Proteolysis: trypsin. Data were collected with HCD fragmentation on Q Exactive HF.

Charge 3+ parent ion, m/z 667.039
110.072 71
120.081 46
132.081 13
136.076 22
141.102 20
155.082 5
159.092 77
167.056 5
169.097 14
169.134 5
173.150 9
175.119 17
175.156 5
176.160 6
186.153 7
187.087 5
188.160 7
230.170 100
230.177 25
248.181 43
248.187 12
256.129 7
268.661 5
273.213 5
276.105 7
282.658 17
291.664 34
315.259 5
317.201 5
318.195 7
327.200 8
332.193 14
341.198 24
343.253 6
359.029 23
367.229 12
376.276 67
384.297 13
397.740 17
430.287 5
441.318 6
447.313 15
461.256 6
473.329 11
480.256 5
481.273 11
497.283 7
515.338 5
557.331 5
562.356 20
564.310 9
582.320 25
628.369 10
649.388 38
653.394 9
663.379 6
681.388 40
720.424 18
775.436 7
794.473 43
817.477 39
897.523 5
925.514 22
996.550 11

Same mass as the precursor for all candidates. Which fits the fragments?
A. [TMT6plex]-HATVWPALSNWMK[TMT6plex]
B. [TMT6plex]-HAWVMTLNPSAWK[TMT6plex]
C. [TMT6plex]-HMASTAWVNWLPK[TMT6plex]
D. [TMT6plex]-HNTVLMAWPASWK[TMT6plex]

Option D, [TMT6plex]-HNTVLMAWPASWK[TMT6plex].

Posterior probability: 99%
Peaks accounted for: {"110.072": "imm(H)", "141.102": "PA-CO internal", "159.092": "imm(W)", "169.097": "PA internal", "230.170": "intact tag", "256.129": "PAS internal", "282.658": "b3-H2O++", "291.664": "b3++", "332.193": "b4-H2O++", "341.198": "b4++", "367.229": "b1", "376.276": "y1", "397.740": "b5++", "481.273": "b2", "562.356": "y2", "564.310": "b3-H2O", "582.320": "b3", "649.388": "y3", "653.394": "a4", "663.379": "b4-H2O", "681.388": "b4", "720.424": "y4", "794.473": "b5", "817.477": "y5", "897.523": "a6", "925.514": "b6", "996.550": "b7"}